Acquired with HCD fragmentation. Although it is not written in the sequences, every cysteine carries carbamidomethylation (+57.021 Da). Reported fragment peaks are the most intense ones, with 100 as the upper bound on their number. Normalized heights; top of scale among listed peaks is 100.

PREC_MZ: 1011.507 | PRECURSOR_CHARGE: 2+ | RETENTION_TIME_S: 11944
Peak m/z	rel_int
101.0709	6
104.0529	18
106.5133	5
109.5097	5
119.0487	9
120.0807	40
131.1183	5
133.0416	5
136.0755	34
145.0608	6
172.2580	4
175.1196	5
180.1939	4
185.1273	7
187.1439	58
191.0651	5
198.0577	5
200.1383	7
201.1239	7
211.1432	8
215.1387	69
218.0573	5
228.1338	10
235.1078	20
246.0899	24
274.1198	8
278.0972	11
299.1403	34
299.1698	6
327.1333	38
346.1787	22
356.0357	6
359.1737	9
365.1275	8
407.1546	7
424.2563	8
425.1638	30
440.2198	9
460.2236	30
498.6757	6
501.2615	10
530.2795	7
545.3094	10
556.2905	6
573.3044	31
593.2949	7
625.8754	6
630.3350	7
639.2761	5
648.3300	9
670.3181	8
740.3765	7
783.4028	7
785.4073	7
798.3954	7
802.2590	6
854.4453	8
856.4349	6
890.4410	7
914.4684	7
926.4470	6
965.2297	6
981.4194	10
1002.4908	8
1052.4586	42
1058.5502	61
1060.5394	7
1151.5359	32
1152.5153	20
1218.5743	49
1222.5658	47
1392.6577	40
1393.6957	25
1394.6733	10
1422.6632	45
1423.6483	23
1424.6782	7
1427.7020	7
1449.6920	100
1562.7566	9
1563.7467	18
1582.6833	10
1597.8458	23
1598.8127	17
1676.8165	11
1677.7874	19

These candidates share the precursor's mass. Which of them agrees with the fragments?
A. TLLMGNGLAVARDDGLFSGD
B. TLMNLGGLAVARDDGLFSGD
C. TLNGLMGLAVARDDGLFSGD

B
Count the b and y ions that match: 12 for A, 17 for B and 11 for C.

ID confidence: 99%
Fragment assignments: 191.0651 [y2], 278.0972 [y3], 425.1638 [y4], 981.4194 [y9], 1052.4586 [y10], 1151.5359 [y11], 1222.5658 [y12], 1392.6577 [y14], 1449.6920 [y15], 1562.7566 [y16], 1676.8165 [y17], 215.1387 [b2], 346.1787 [b3], 460.2236 [b4], 573.3044 [b5], 630.3350 [b6], 1597.8458 [b16], 407.1546 [y4-H2O], 670.3181 [b7-NH3], 783.4028 [b8-NH3], 854.4453 [b9-NH3], 648.3300 [b13-NH3++], 187.1439 [a2], 545.3094 [a5], 1002.4908 [precursor-H2O++], 145.0608 [internal SG], 185.1273 [internal LA], 200.1383 [internal NL-CO], 228.1338 [internal NL], 235.1078 [internal FS], 246.0899 [internal MN], 299.1698 [internal GGLA], 359.1737 [internal LMN], 104.0529 [M immonium], 120.0807 [F immonium]